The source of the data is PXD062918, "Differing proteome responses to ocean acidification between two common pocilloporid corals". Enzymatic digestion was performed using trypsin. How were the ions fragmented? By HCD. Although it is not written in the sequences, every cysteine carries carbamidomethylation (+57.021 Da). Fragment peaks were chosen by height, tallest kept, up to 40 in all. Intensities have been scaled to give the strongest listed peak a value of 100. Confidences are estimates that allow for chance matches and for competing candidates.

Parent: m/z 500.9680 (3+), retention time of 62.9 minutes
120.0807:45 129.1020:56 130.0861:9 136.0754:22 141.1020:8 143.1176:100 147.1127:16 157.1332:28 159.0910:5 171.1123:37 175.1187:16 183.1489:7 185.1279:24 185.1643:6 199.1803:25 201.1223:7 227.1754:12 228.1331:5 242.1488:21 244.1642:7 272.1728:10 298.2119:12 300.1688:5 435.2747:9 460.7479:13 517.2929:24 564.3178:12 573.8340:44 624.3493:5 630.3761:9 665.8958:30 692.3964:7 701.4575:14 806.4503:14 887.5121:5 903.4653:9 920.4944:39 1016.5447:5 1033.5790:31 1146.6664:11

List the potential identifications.
GIAIIINNKEFLR, secure

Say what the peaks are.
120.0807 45 imm. F
129.1020 56 unknown
130.0861 9 unknown
136.0754 22 unknown
141.1020 8 unknown
143.1176 100 a2
147.1127 16 unknown
157.1332 28 internal IA-CO
159.0910 5 unknown
171.1123 37 b2
175.1187 16 y1
183.1489 7 unknown
185.1279 24 internal IA
185.1643 6 unknown
199.1803 25 internal II-CO
201.1223 7 unknown
227.1754 12 internal II
228.1331 5 internal IN
242.1488 21 b3
244.1642 7 unknown
272.1728 10 unknown
298.2119 12 internal IAI
300.1688 5 unknown
435.2747 9 y3
460.7479 13 y7++
517.2929 24 y8++
564.3178 12 y4
573.8340 44 y9++
624.3493 5 unknown
630.3761 9 y10++
665.8958 30 y11++
692.3964 7 unknown
701.4575 14 unknown
806.4503 14 y6
887.5121 5 unknown
903.4653 9 y7-NH3
920.4944 39 y7
1016.5447 5 y8-NH3
1033.5790 31 y8
1146.6664 11 y9

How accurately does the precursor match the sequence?
Calculated m/z 500.9681 implies an error of -0.2 ppm.

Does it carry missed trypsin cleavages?
1 missed: after K9.

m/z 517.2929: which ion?
The signal at m/z 517.2929 is annotated y8++: the last 8 residues (INNKEFLR), charge 2+.

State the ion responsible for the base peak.
The peak at m/z 143.1176 comes from a2, that is, the first 2 residues (GI), charge 1+, minus CO.